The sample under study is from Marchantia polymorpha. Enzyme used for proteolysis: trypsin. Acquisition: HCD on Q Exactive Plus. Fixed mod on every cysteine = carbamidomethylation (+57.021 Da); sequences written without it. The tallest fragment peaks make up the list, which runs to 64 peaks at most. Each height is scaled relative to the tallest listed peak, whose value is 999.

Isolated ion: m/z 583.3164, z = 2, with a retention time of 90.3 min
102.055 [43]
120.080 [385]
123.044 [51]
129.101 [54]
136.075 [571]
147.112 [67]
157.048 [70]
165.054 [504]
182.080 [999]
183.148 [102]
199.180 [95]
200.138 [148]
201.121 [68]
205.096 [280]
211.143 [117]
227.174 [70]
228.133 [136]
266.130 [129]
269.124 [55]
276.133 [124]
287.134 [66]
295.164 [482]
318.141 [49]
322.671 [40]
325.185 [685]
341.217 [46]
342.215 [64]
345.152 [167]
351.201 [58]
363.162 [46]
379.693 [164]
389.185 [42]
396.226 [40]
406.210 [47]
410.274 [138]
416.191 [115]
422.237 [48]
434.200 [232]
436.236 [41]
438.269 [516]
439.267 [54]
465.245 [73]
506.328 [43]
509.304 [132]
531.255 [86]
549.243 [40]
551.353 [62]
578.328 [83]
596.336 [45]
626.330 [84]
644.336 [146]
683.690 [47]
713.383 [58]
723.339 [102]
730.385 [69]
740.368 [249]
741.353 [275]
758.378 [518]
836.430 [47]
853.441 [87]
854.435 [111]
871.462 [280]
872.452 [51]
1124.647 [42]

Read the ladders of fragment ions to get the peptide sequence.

With m/z 583.3164 and charge 2+, the precursor has a neutral mass of 1164.618 Da.

b series from the N-terminal end, starting value H+ (1.007):
b2 205.096: +204.089 = a gap (could be F + G, in either order)
b3 276.133: +71.037 = A
b4 363.162: +87.029 = S
b5 434.200: +71.038 = A
b6 531.255: +97.055 = P
b7 644.336: +113.081 = L/I
b8 758.378: +114.042 = N
b9 871.462: +113.084 = L/I
From the last b ion up to MH+ less water: 276.15 = a gap (could be L/I + Y, in either order)

Putting the steps together: [204.089]ASAPLNL[276.15]. This is not a full sequence. Mass does not tell L from I, so L stands for either.

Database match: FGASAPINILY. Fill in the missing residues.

204.089 = FG (calculated 204.090)
276.15 = LY (calculated 276.147)
Peptide mass: 1164.618 Da (calculated).

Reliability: confident, 99%
Annotated peaks:
120.08,Imm-F
136.08,Imm-Y
182.08,y1
183.15,internal-PI-28
199.18,internal-IL-28
200.14,internal-IN-28
205.10,b2
211.14,internal-PI
227.17,internal-IL
228.13,internal-IN
276.13,b3
287.13,internal-GASA
295.16,y2
325.19,internal-PIN
341.22,internal-INI
345.15,b4-18
363.16,b4
416.19,b5-18
434.20,b5
438.27,internal-PINI
531.26,b6
551.35,internal-PINIL
626.33,b7-18
644.34,b7
730.39,a8
740.37,b8-18
741.35,b8-17
758.38,b8
854.44,b9-17
871.46,b9